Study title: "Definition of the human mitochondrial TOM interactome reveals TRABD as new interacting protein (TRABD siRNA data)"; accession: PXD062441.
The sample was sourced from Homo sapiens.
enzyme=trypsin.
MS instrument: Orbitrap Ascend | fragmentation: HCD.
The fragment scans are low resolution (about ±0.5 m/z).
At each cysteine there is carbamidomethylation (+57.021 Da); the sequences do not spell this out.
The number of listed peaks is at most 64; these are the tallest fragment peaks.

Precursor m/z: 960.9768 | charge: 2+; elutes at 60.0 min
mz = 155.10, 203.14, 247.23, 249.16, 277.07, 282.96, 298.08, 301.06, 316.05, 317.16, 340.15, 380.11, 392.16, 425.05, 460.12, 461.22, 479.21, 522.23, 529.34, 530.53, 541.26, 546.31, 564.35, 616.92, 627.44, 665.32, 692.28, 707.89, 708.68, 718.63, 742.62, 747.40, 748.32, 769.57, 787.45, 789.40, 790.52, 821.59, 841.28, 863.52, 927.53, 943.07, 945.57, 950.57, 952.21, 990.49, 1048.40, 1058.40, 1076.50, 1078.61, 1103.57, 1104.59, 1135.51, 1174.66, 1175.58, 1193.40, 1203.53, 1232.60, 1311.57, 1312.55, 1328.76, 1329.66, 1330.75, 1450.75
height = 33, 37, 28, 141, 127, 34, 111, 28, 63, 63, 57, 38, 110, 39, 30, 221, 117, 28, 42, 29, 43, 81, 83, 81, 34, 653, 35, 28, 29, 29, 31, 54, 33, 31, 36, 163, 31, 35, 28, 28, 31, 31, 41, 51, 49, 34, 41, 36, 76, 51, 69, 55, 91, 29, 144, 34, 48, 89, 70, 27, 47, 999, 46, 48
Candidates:
1. YLDSIPPGQYMDSSLVK(+8)	99%
Modified residues: a heavy SILAC label on K17 | Elemental formula: C80[13C]6H133N17[15N]2O28S | Theoretical neutral mass: 1919.9430 Da | Matched intensity: 60% | Organism: Homo sapiens | Measured neutral mass: 1919.939 Da | Stretches of unproven order: Y1-L2, M11-D12, S13-V16
Identified fragments: 155.10 y_1 | 249.16 a_2 | 277.07 b_2 | 392.16 b_3 | 461.22 b_4-18 | 479.21 b_4 | 541.26 y_5 | 564.35 a_5 | 616.92 y_11^2 | 665.32 y_12^2 | 787.45 y_7 | 950.57 y_8 | 1078.61 y_9 | 1135.51 y_10 | 1232.60 y_11 | 1311.57 y_12-18 | 1329.66 y_12 | 1330.75 y_12 M+1 | 1450.75 b_13-17